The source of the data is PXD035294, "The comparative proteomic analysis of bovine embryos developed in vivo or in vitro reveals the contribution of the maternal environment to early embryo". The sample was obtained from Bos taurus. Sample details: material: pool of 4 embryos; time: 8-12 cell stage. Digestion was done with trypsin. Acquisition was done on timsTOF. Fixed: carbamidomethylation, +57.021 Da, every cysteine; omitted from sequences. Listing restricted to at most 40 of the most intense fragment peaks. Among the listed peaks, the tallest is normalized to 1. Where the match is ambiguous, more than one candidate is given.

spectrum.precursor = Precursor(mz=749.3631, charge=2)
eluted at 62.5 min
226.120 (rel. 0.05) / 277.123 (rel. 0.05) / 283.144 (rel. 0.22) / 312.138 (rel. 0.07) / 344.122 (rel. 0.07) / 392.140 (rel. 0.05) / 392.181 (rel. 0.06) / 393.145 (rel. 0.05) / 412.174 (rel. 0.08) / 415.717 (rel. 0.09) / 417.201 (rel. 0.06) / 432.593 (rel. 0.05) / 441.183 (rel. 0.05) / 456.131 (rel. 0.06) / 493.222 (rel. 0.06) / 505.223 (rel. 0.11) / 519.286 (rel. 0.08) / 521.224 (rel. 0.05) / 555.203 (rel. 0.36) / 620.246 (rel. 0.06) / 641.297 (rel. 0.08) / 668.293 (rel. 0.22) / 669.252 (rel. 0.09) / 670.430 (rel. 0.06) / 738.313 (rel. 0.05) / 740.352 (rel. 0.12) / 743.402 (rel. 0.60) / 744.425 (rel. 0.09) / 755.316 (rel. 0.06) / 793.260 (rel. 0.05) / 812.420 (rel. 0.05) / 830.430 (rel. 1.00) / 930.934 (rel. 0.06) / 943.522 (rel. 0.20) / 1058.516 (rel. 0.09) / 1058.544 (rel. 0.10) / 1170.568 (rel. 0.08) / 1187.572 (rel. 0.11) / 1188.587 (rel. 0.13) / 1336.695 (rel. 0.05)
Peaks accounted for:
y6 743.402
y7 830.430
y7^2+ 415.717
y8 943.522
y9 1058.544
y10 1187.572
b4 555.203
b5 668.293
b6 755.316
y7-H2O 812.420
y10-NH3 1170.568
a2 283.144
precursor-H2O^2+ 740.352
int(FED) 392.140
int(FEDI) 505.223
Candidate: YFEDISPQELTR
Assignment confidence: high
Molecular formula: C67H100N16O23 | Calculated monoisotopic mass: 1496.7147 Da | Matched intensity: 67% | Protein match: Lactosylceramide 4-alpha-galactosyltransferase (A4GALT, A0AAA9TPT9) | Position in protein: 421-432 | Organism: Bos taurus | Measured neutral mass: 1496.712 Da | Order taken from the database: Y1-F2, P7-R12